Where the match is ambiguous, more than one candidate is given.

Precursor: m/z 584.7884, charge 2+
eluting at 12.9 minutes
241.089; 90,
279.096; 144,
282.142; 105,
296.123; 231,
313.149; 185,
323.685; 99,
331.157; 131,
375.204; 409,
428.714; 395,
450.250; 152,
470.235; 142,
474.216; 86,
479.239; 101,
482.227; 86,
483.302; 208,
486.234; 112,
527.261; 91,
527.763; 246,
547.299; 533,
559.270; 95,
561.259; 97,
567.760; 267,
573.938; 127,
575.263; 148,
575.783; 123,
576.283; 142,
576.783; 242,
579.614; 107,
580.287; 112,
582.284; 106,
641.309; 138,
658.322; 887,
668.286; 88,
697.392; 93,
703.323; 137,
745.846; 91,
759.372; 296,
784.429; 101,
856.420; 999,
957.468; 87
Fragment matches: 375.204: y3, 561.259: y5, 658.322: y6, 759.372: y7, 856.420: y8, 428.714: y8 2+, 957.468: y9, 479.239: y9 2+, 527.763: y10 2+, 313.149: b3, 486.234: y4-H2O, 470.235: y9-H2O 2+, 296.123: b3-NH3, 575.783: prec-H2O 2+, 482.227: int(PTPGE), 576.283: prec-H2O 2+ isotope
Best candidate: NPTPTPGEPMK
Confidence in the match: very high, 99%
Molecular formula: C50H81N13O17S | Theoretical neutral mass: 1167.5594 Da | Precursor error: +2.4 ppm | Matched intensity: 57% | Cleavages seen: 7 of 10 | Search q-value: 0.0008 | From protein: Oil body-associated protein 2C (LOC101492455, A0A1S2XCR9) | Protein's organism: Cicer arietinum | Measured neutral mass: 1167.562 Da | Order not shown by the fragments: G7-E8, P9-K11

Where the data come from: Instrument = timsTOF Pro.